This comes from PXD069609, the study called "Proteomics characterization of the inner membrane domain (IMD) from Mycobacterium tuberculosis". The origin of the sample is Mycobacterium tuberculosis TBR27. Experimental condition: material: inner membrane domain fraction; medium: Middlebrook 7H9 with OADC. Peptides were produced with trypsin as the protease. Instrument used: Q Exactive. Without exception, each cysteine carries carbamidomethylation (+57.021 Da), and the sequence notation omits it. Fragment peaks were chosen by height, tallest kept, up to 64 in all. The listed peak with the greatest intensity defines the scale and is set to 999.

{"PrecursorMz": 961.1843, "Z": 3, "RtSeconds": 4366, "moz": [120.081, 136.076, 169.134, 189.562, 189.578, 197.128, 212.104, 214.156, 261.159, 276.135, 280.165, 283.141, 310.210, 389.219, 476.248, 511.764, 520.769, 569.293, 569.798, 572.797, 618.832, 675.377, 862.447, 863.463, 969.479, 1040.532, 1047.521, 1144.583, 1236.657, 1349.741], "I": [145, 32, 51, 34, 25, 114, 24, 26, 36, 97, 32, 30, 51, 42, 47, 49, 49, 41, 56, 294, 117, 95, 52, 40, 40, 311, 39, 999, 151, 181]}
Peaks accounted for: {"y7": 862.447, "y10 +GGA": 1047.521, "y11 +P": 1144.583, "y11++": 572.797, "b9": 969.479, "b10 +A": 1040.532, "b10++": 520.769, "b11++ +P": 569.293, "b12 +V": 1236.657, "b12++": 618.832, "b13 +L": 1349.741, "b13++": 675.377, "b9-H2O++": 476.248, "b10-H2O++": 511.764, "int PV-CO": 169.134, "int PV": 197.128, "int PGG": 212.104, "int LF": 261.159, "int FQ": 276.135, "int PGGA": 283.141, "int PVL": 310.210, "int LFQ": 389.219, "F immonium": 120.081, "b11++ 13C": 569.798, "y7 13C": 863.463}
Ranking: {"RPDLDLTGTAPVLFQIPGGAWTTGNKR": "good"}
Modified residues: none | Elemental formula: C129H205N37O38 | Calculated monoisotopic mass: 2880.5246 Da | Matched intensity: 95% | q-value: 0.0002 | Taxon: Mycobacterium tuberculosis | Order taken from the database: R1-T9, F14-I16, G18-A20, W21-R27